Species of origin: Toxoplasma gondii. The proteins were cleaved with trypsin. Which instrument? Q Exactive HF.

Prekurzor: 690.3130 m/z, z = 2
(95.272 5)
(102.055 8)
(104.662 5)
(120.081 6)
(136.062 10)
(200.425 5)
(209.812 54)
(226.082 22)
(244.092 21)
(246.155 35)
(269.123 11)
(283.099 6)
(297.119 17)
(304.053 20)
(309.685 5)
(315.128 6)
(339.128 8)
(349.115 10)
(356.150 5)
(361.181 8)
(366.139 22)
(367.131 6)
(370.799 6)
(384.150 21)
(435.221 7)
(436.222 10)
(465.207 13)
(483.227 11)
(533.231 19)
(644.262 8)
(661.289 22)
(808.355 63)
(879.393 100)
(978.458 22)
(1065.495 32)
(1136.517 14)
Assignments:
m/z 102.055: a1+
m/z 120.081: imm F
m/z 226.082: b2-H2O+
m/z 244.092: b2+
m/z 246.155: y2+
m/z 297.119: b3-H2O+
m/z 315.128: b3+
m/z 361.181: y3+
m/z 384.150: b4-H2O+
m/z 533.231: y5+
m/z 644.262: y6-NH3+
m/z 661.289: y6+
m/z 808.355: y7+
m/z 879.393: y8+
m/z 978.458: y9+
m/z 1065.495: y10+
m/z 1136.517: y11+
Call: ENASVAFQGDDAR
P(correct): 0.99
PTMs: none | Precursor error: +0.1 ppm | Share of listed intensity explained: 66% | Backbone bonds with an ion: 9 of 12 | Observed mass: 1378.611 Da